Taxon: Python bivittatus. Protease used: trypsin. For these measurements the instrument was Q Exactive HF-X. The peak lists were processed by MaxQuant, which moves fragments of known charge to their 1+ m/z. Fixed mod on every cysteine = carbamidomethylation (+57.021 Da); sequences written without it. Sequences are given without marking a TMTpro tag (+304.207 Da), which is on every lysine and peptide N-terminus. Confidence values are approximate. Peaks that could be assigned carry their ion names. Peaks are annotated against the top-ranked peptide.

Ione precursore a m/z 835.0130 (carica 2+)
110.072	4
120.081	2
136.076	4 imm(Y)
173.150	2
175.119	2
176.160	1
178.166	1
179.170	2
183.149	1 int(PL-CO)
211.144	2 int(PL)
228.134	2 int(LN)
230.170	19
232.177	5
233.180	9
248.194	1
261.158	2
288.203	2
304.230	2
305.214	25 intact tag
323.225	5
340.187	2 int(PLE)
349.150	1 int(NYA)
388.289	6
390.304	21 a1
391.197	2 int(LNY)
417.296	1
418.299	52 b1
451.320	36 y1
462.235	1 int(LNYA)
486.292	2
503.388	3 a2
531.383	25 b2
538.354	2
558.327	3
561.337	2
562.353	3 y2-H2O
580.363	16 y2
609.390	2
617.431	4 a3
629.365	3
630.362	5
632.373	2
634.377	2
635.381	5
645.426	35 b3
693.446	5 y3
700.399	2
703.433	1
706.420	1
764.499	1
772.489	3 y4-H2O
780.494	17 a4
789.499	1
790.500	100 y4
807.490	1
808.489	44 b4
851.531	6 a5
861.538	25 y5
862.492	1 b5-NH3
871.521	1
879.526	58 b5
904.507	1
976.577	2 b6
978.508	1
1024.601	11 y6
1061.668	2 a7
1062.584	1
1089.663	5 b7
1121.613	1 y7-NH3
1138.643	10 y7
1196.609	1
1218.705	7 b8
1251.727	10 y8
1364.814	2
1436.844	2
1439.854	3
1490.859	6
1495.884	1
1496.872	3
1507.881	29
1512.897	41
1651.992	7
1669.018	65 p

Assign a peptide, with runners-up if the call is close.
LLNYAPLEK
Assignment confidence: 99%

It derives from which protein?
DNA-directed RNA polymerases I, II, and III subunit RPABC5 (POLR2L, A0A9F3W2D7), residues 59 to 67.

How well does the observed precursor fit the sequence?
Theoretical m/z = 835.0126, thus error = +0.4 ppm.

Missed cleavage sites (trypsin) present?
The peptide contains none.

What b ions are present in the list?
b1, b2, b3, b4, b5, b6, b7 and b8.